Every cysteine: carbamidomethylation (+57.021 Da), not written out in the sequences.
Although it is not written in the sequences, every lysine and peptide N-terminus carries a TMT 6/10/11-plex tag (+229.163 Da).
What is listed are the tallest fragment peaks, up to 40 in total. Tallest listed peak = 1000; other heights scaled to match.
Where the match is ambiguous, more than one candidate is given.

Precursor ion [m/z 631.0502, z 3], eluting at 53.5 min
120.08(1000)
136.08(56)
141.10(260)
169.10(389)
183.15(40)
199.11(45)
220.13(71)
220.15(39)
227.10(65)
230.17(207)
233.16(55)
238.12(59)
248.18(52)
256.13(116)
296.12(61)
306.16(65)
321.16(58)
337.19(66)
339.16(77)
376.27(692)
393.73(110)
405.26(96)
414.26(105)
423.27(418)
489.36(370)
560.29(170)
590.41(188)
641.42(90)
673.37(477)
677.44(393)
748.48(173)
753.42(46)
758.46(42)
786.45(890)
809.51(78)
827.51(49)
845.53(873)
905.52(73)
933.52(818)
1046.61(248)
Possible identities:
- NSELLFIPASTLK (99%)
Modifications: only the fixed ones; Molecular formula: C82[13C]8H149N17[15N]2O24; Mass error: +2.9 ppm; Share of listed intensity explained: 87%; Cleavages seen: 10 of 12; From protein: D-alanyl-D-alanine carboxypeptidase/D-alanyl-D-alanine-endopeptidase (dacB, A0ABX6NGR9); Position in protein: 99-111
Fragment annotation: y1 +K = 376.27, y2 +L = 489.36, y3 +T = 590.41, y4 +S = 677.44, y5 +A = 748.48, y6 +P = 845.53, y6^2 = 423.27, b3 +NSE = 560.29, b4 +L = 673.37, b5 +L = 786.45, b6 +F = 933.52, b7 +I = 1046.61, y6-H2O = 827.51, y6-H2O^2 = 414.26, a5 = 758.46, a6 = 905.52, int PA-CO = 141.10, int PA = 169.10, int PAS-H2O = 238.12, int PAS = 256.13, immonium F = 120.08, whole tag = 230.17

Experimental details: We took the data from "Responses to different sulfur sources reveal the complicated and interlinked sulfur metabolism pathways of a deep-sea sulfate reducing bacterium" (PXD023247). Sample source (organism): Oceanidesulfovibrio marinus. Proteolytic enzyme: trypsin. The spectra come from Q Exactive Plus, and fragmentation was by HCD.